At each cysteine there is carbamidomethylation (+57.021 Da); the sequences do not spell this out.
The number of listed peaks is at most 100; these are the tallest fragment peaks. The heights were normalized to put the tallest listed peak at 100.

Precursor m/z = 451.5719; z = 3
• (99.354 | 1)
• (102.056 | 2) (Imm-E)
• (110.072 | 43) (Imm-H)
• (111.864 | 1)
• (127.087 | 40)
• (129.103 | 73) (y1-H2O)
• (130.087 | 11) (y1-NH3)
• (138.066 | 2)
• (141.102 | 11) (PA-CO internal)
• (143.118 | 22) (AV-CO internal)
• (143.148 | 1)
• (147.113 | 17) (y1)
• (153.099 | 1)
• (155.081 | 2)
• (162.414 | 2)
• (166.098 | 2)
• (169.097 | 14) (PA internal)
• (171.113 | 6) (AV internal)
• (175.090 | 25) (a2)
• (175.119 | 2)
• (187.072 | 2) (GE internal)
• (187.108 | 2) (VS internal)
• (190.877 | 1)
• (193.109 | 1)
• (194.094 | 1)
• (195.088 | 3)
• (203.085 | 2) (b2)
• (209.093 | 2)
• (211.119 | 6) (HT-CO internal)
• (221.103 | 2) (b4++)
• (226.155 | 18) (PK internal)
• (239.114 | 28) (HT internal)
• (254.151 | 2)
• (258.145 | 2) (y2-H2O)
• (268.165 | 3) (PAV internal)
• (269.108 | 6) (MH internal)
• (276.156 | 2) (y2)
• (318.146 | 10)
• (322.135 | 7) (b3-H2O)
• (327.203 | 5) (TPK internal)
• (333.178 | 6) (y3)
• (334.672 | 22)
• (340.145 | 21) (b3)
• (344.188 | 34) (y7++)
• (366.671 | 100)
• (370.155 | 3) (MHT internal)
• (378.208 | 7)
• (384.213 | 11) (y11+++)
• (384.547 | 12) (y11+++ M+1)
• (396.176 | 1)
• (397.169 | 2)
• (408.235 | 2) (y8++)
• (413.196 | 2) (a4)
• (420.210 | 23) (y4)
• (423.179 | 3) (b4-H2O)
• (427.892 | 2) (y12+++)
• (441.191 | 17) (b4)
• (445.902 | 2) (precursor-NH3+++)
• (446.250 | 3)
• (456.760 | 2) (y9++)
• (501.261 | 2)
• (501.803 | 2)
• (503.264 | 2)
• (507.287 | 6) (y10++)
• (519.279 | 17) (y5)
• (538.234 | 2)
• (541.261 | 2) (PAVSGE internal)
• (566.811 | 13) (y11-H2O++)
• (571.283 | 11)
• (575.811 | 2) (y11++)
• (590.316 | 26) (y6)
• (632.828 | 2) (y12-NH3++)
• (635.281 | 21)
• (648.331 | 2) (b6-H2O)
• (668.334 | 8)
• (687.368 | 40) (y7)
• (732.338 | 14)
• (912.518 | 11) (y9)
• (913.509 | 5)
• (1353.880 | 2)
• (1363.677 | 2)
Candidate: AMHTPKPAVSGEK 0.99
Modifications: none
Precursor error: +1.5 ppm
Protein match: Proliferation marker protein Ki-67 (MKI67, P46013)
Precursor neutral mass: 1351.694 Da

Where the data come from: Sample species: Homo sapiens. Proteins were proteolysed with trypsin. The fragments were produced by HCD.